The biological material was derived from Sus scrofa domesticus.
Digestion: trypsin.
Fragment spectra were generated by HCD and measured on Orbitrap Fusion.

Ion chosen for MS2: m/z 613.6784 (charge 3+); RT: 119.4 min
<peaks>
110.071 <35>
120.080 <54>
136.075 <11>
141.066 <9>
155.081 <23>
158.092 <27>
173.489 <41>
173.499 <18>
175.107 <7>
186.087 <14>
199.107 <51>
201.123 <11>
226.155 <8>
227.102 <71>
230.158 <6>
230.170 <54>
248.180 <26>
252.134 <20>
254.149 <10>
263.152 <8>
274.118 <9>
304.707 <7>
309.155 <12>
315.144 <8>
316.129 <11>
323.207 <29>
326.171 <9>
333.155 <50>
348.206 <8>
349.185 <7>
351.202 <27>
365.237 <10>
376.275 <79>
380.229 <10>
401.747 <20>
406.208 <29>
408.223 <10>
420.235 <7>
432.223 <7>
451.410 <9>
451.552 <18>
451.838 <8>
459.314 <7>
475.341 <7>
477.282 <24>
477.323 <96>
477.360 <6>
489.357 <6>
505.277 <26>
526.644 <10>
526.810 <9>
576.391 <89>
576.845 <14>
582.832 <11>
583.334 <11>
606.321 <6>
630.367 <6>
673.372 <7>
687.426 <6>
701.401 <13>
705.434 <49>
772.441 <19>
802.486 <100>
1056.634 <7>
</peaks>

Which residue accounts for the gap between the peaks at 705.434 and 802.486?
The observed gap, 97.052, agrees with the residue mass of proline (P), 97.053.

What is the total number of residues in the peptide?
The peptide has 16 residues.

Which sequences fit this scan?
1. NAFVTPGPPGVPEVTK[TMT6plex] - 99%

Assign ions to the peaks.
{"imm F": 120.080, "int(PG)": 155.081, "a2": 158.092, "b2": 186.087, "int(TP)": 199.107, "int(VT)": 201.123, "int(PE)": 227.102, "y2-H2O(2+)": 230.158, "whole tag": 230.170, "int(PGP)": 252.134, "int(PGV)": 254.149, "int(GPPG)": 309.155, "b3-H2O": 315.144, "b3-NH3": 316.129, "int(VPE)": 326.171, "b3": 333.155, "int(PGPP)": 349.185, "int(PPGV)": 351.202, "y1": 376.275, "y5(2+)": 401.747, "int(PGPPG)": 406.208, "b4": 432.223, "y2-H2O": 459.314, "y2": 477.323, "int(PGPPGV)": 505.277, "y3": 576.391, "y9(2+)": 576.845, "y4-H2O": 687.426, "y4": 705.434, "y5": 802.486}

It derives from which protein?
Titin (A0A480SN35), residues 21836 to 21851; it is shared, with other genes numbering 18.

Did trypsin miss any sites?
None were missed.

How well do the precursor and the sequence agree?
Using the theoretical m/z of 613.6786, one obtains an error of -0.4 ppm.

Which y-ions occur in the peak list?
y1, y2, y3, y4, y5 and y9.